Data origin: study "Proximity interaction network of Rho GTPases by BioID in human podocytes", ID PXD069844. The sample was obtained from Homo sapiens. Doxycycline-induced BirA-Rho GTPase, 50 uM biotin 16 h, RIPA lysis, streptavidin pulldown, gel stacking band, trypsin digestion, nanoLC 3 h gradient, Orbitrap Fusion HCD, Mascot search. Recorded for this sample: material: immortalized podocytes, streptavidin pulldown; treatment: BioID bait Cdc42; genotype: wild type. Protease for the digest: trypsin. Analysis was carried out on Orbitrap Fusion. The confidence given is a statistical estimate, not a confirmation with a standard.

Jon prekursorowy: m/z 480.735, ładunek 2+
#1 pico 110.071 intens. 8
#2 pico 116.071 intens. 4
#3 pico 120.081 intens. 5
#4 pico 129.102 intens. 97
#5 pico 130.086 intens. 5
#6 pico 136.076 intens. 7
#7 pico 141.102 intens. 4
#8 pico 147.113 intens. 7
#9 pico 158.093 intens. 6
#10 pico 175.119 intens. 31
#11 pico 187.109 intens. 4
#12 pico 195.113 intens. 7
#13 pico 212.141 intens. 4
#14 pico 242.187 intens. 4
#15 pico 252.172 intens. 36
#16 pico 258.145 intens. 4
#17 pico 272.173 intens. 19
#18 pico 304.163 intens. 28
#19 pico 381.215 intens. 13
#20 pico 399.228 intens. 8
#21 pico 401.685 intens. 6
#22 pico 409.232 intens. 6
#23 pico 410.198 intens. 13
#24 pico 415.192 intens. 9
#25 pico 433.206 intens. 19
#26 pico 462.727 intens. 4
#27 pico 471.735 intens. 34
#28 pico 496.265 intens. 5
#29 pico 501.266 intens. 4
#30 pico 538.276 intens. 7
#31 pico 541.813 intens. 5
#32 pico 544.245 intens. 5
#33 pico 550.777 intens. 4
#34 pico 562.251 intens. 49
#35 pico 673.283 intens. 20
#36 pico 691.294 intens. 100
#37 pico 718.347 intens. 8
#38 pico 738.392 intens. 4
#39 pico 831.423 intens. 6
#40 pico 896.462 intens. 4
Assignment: [+27.9949]-LKEEEER (fairly high, 90%)
PTMs: formylation on the N-terminus
Chemical formula: C39H65N11O17
Explained intensity: 63%
Bonds covered: 6 of 6
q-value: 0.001
Fragment matches:
y1-NH3 158.093
y1 175.119
a2 242.187
b2-H2O 252.172
KE internal 258.145
y2 304.163
b3-H2O 381.215
b3 399.228
y6-NH3++ 401.685
y6++ 410.198
y3-H2O 415.192
y3 433.206
parent-H2O++ 471.735
y4-H2O 544.245
y4 562.251
y5-H2O 673.283
y5 691.294